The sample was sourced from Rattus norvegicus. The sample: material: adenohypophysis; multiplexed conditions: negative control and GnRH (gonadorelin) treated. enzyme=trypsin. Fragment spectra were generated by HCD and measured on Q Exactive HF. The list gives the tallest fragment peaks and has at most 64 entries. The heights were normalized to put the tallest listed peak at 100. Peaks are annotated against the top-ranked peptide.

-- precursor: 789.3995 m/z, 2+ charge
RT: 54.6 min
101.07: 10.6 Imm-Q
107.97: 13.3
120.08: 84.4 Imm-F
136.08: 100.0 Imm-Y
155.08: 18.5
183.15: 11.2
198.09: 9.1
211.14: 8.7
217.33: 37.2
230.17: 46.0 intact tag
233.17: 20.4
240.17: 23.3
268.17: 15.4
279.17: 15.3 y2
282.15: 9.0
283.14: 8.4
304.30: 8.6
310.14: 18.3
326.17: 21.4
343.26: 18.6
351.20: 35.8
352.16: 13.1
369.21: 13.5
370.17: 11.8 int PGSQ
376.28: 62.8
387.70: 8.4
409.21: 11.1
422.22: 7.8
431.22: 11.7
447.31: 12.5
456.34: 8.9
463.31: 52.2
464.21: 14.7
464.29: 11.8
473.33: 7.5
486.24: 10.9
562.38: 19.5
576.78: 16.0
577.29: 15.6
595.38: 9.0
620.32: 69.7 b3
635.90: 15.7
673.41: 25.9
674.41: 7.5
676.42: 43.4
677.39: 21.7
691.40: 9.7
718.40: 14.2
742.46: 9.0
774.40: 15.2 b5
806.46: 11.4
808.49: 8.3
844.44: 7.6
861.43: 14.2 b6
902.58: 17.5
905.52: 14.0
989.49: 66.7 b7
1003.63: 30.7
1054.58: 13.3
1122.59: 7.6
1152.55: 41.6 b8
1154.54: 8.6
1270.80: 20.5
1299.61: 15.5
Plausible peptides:
  (+229.16)-FNEPGSQYFIF (very strong)
Theoretical neutral mass: 1576.7765 Da | Error: +5.0 ppm | Share of listed intensity explained: 35% | Backbone bonds with an ion: 6 of 10 | Measured neutral mass: 1576.784 Da | Stretches of unproven order: F1-E3, P4-G5, I10-F11